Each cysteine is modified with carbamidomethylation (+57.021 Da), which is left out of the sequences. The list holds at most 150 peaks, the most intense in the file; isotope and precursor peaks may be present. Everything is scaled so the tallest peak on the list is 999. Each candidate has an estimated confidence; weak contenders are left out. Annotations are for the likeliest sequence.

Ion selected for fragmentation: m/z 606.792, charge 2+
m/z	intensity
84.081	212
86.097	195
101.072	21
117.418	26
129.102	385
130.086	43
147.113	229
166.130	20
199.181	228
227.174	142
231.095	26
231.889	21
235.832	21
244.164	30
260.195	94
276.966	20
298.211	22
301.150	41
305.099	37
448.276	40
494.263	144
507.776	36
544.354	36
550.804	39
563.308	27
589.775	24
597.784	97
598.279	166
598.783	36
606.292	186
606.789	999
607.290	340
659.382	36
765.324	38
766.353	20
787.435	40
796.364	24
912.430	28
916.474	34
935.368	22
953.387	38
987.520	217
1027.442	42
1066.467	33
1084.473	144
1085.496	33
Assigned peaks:
- 147.11: y1+
- 260.20: y2+
- 448.28: y4+
- 563.31: y5+
- 912.43: y8+
- 1027.44: y9+
- 1084.47: y10+
- 301.15: b3+
- 953.39: b9+
- 1066.47: b10+
- 129.10: y1-H2O+
- 130.09: y1-NH3+
- 935.37: b9-H2O+
- 597.78: precursor-H2O++
- 598.28: precursor-NH3++
- 606.79: precursor++
- 84.08: imm. K-NH3
- 86.10: imm. L/I
- 598.78: precursor-NH3++ 13C
- 607.29: precursor++ 13C
Best match: KGDFSDDSTLK
Chance of being right: 0.99
Also possible: none in contention
Modified residues: none
Elemental formula: C51H81N13O21
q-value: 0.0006
Measured neutral mass: 1211.569 Da
Residues the ladder does not order: F4-D6, S8-T9

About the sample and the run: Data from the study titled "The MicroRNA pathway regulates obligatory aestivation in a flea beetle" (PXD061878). Organism(s): Psylliodes chrysocephalus. Experimental condition: material: whole body, adult females (pool of 4). Protease used: trypsin. How were the spectra acquired? On Q Exactive, using HCD.